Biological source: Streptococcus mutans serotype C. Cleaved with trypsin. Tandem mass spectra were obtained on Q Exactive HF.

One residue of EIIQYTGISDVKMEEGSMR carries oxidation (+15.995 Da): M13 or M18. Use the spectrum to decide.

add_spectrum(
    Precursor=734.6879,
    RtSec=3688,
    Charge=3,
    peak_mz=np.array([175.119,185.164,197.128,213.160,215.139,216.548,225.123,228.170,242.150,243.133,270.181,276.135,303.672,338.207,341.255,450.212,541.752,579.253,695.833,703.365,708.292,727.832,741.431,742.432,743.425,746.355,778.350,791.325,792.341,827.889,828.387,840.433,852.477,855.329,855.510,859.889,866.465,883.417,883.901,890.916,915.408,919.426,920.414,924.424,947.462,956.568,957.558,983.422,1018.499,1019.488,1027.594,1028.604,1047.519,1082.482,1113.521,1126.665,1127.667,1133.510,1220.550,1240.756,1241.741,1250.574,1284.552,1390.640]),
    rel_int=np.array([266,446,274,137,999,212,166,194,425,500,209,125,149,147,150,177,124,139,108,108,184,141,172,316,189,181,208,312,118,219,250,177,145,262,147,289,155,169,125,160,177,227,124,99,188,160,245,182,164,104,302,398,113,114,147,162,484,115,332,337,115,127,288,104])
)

For y4 at 450.212, y5 at 579.253 and y6 at 708.292, M13 gives a match and placement on M18 gives none. The peptide is EIIQYTGISDVKM(+15.99)EEGSMR; the site is M13.

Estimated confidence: 99%
Assignments: 175.12 = y1 | 215.14 = a2 | 225.12 = b2-H2O | 243.13 = b2 | 338.21 = b3-H2O | 450.21 = y4 | 541.75 = y9++ | 579.25 = y5 | 695.83 = y13-CH4SO++ | 708.29 = y6 | 727.83 = y13++ | 746.36 = y14-CH4SO++ | 778.35 = y14++ | 827.89 = y15-CH4SO++ | 828.39 = y15-CH4SO++ M+1 | 855.33 = y7 | 859.89 = y15++ | 915.41 = y16-NH3++ | 919.43 = y8-CH4SO | 983.42 = y8 | 1018.50 = y9-CH4SO | 1082.48 = y9 | 1220.55 = y11-CH4SO | 1284.55 = y11